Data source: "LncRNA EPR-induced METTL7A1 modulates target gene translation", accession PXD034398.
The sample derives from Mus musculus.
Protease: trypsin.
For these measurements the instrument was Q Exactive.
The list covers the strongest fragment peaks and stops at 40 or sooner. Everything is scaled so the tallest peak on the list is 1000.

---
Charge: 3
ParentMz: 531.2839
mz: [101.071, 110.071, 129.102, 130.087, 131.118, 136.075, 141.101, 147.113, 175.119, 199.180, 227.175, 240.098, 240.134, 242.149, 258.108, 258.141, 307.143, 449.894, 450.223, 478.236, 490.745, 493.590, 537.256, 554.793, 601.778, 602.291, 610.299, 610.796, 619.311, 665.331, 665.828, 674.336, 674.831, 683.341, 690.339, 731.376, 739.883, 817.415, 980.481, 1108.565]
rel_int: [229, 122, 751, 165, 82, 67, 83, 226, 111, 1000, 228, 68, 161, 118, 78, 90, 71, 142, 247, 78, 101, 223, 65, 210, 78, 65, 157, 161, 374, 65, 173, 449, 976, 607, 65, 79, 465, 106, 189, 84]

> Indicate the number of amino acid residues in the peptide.
12 residues.

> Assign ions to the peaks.
| m/z | ion |
|---|---|
| 147.113 | y1+ |
| 817.415 | y6+ |
| 980.481 | y7+ |
| 490.745 | y7++ |
| 1108.565 | y8+ |
| 554.793 | y8++ |
| 619.311 | y9++ |
| 683.341 | y10++ |
| 739.883 | y11++ |
| 493.590 | y11+++ |
| 227.175 | b2+ |
| 129.102 | y1-H2O+ |
| 130.087 | y1-NH3+ |
| 258.141 | y2-H2O+ |
| 610.796 | y9-NH3++ |
| 674.336 | y10-H2O++ |
| 674.831 | y10-NH3++ |
| 731.376 | y11-NH3++ |
| 199.180 | a2+ |
| 240.098 | int. QE-H2O |
| 242.149 | int. LQ |
| 258.108 | int. QE |
| 101.071 | Q immonium |
| 136.075 | Y immonium |

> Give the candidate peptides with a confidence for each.
1. LLQEKYQREQEK (prob. 99%)